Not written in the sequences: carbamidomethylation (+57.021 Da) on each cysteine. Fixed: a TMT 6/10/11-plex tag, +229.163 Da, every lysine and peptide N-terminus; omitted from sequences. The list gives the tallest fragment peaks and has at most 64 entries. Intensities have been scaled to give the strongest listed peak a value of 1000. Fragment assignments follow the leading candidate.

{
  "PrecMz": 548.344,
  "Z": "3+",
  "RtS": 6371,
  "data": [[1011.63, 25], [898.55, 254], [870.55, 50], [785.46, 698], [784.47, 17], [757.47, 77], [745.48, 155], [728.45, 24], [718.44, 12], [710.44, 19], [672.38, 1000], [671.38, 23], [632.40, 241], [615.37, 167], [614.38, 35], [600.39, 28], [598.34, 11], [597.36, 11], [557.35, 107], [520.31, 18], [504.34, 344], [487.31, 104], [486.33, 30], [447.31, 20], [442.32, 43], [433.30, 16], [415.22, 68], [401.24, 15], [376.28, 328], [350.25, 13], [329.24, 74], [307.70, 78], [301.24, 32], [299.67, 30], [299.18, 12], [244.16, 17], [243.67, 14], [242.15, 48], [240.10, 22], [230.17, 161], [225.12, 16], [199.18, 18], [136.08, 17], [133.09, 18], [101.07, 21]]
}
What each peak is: y1 (376.28); y2 (504.34); y3 (632.40); y4 (745.48); y6++ (486.33); y8+++ (401.24); b1 (329.24); b2 (442.32); b3 (557.35); b4 (672.38); b5 (785.46); b6 (898.55); b7 (1011.63); y2-NH3 (487.31); y2-NH3++ (244.16); y3-H2O (614.38); y3-NH3 (615.37); y4-NH3 (728.45); a1 (301.24); a5 (757.47); a6 (870.55); internal-LQ (242.15); imm(Q) (101.07); cleaved tag (230.17)
ID: VLDDLILQQK - 0.99
Chemical formula: C69[13C]8H133N15[15N]2O21
Calculated monoisotopic mass: 1642.0071 Da
Share of listed intensity explained: 89%
Cleavages seen: 9 of 9
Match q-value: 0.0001
Protein match: CRISPR-associated endonuclease Cas1 (cas1, B8FSL1)
Measured neutral mass: 1642.010 Da
Stretches of unproven order: none

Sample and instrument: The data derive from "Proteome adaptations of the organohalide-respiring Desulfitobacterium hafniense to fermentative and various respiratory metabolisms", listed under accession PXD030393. The sample was prepared from Desulfitobacterium hafniense DCB-2. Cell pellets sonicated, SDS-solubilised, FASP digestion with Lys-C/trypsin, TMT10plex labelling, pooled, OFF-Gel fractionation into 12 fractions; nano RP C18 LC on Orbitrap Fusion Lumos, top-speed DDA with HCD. Enzymatic digestion was performed using trypsin. Instrument: Orbitrap Fusion Lumos, HCD.